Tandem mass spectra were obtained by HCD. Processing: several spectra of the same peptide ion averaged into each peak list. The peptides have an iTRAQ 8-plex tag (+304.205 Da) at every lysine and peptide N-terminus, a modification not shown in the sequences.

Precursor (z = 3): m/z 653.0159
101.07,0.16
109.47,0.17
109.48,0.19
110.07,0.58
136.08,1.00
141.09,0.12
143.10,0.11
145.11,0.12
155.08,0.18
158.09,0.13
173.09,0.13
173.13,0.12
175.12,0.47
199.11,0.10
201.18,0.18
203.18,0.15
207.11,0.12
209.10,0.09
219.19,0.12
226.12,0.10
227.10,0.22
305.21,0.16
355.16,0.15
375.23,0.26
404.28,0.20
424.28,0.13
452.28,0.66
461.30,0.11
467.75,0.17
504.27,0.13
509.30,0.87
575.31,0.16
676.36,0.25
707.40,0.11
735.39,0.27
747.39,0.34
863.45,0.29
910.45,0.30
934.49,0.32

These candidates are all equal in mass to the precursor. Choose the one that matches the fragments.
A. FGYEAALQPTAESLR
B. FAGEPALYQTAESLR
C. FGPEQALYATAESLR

(C)
Ion matches (b and y): 7 for A, 6 for B and 12 for C.

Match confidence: 99%
Marked peaks: 175.12 = y1+, 375.23 = y3+, 504.27 = y4+, 575.31 = y5+, 676.36 = y6+, 747.39 = y7+, 910.45 = y8+, 452.28 = b1+, 509.30 = b2+, 735.39 = b4+, 863.45 = b5+, 934.49 = b6+, 158.09 = y1-NH3+, 424.28 = a1+, 707.40 = a4+, 155.08 = internal-GP, 173.09 = internal-AT, 199.11 = internal-PE-CO, 227.10 = internal-PE, 355.16 = internal-PEQ, 101.07 = imm Q, 136.08 = imm Y, 305.21 = tag ion